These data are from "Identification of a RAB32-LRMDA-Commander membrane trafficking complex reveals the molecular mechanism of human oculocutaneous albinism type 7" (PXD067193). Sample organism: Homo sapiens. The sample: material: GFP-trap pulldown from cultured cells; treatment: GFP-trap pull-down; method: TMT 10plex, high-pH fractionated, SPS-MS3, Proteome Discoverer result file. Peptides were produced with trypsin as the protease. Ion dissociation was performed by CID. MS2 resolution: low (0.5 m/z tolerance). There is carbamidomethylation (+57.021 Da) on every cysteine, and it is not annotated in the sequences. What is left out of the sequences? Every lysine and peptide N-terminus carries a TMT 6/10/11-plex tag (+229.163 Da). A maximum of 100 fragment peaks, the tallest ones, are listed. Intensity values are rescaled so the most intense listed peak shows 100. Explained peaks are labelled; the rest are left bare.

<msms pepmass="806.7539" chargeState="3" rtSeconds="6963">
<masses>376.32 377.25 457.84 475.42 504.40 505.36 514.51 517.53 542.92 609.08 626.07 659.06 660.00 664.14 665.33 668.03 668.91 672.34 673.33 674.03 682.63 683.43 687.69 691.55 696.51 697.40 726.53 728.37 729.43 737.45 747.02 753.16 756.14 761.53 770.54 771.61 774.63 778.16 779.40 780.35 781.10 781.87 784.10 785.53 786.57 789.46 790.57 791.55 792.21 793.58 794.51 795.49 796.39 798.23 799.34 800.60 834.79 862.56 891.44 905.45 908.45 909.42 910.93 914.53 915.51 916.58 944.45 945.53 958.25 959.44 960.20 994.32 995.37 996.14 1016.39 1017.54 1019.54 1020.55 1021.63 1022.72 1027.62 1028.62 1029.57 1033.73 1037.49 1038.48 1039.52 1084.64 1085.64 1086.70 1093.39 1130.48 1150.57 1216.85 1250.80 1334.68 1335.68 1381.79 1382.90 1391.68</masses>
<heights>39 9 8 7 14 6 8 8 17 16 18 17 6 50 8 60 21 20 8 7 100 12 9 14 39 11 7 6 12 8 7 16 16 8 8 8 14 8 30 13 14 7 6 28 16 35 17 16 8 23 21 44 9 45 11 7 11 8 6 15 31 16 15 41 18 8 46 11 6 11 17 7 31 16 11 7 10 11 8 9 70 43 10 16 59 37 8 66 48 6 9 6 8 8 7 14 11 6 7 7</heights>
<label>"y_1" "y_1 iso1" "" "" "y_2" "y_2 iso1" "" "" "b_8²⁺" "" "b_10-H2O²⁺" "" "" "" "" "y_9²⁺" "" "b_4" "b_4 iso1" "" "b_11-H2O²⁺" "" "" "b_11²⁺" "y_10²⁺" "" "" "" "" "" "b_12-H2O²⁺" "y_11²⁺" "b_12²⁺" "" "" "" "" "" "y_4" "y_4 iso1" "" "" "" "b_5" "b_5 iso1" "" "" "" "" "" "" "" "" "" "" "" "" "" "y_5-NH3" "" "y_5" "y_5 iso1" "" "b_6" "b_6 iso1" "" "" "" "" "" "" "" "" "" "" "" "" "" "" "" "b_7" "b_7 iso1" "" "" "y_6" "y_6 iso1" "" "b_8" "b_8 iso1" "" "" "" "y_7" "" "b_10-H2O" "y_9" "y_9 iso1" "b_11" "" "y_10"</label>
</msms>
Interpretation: DDVLLELGPSIEEDCQK
Probability correct: 0.99
Theoretical neutral mass: 2417.2402 Da; Precursor mass error: -0.1 ppm; Protein match: Myeloid differentiation primary response protein MyD88 (MYD88, Q99836); Location: 99-115; Neutral mass: 2417.240 Da; Residues whose order the peaks leave open: D1-L4, P9-S10, D14-C15